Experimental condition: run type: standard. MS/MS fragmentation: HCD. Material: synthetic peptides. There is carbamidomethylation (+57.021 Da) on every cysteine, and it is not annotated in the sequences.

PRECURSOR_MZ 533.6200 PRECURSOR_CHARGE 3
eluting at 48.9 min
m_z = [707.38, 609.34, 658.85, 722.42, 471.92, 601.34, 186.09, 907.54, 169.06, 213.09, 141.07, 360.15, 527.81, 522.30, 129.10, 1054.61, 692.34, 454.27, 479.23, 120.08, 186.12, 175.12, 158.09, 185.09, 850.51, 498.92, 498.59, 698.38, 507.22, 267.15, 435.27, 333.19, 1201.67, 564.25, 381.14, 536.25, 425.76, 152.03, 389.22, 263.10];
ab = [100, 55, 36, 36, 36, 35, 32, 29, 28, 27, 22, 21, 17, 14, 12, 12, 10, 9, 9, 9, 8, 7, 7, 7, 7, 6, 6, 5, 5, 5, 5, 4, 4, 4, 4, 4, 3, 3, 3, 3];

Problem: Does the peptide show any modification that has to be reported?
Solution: The answer is no.

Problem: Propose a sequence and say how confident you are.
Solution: ANPDFFGKISSFIR [probable, 90%]

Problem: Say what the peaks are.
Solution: 175.12 is y1 | 435.27 is y3 | 522.30 is y4 | 609.34 is y5 | 722.42 is y6 | 850.51 is y7 | 425.76 is y7++ | 907.54 is y8 | 454.27 is y8++ | 1054.61 is y9 | 527.81 is y9++ | 1201.67 is y10 | 601.34 is y10++ | 658.85 is y11++ | 707.38 is y12++ | 471.92 is y12+++ | 186.09 is b2 | 698.38 is y12-H2O++ | 169.06 is b2-NH3 | 381.14 is b4-NH3 | 158.09 is a2 | 185.09 is int(PD-CO) | 186.12 is int(GK) | 213.09 is int(PD) | 263.10 is int(DF) | 333.19 is int(FGK) | 360.15 is int(PDF) | 507.22 is int(PDFF) | 564.25 is int(PDFFG) | 692.34 is int(PDFFGK) | 120.08 is immonium F